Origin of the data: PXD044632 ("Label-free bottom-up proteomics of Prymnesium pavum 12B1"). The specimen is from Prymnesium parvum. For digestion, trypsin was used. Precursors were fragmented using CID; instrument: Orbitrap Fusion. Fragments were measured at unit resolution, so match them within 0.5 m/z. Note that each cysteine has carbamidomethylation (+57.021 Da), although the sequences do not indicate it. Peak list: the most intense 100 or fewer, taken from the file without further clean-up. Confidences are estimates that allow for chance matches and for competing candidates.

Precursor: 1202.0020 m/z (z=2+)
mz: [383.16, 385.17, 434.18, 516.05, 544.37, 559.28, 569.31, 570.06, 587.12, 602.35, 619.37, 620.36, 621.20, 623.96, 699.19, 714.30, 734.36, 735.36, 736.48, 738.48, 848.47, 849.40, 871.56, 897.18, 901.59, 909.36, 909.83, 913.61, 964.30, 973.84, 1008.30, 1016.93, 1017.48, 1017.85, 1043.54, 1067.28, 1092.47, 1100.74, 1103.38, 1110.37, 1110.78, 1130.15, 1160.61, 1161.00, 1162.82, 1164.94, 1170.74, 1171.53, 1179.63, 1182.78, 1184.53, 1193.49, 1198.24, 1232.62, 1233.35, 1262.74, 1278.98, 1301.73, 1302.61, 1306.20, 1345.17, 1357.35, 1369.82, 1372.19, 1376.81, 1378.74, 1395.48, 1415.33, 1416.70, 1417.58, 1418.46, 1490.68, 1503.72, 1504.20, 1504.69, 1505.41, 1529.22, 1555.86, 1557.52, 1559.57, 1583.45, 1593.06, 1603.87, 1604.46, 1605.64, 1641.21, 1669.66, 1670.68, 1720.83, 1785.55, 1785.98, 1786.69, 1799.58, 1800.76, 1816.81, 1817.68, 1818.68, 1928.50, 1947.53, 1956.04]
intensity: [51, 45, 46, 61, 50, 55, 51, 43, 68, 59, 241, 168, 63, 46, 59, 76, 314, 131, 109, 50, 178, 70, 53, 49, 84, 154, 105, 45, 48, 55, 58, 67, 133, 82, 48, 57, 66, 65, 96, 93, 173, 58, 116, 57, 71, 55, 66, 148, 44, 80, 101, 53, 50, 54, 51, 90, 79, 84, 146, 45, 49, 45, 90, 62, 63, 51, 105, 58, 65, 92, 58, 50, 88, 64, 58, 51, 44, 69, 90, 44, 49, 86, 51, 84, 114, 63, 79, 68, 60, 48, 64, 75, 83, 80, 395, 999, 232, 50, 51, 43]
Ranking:
1. LAWSEPDTSDMCYIDGQCVR [very strong]
Precursor mass error: -3.4 ppm | From protein: Uncharacterized protein (AB1Y20_018509, A0AB34JRM8) | Protein's organism: Prymnesium parvum
Assignments: 434.18 is y(3), 544.37 is y(4)-H2O, 559.28 is a(5), 569.31 is b(5)-H2O, 602.35 is y(5)-NH3, 619.37 is y(5), 734.36 is y(6), 735.36 is y(6) 13C, 909.36 is y(15) 2+, 1016.93 is y(17) 2+, 1110.37 is y(18) 2+, 1170.74 is y(9), 1301.73 is y(10), 1416.70 is y(11), 1503.72 is y(12), 1604.46 is y(13), 1669.66 is b(14), 1670.68 is b(14) 13C, 1816.81 is y(15)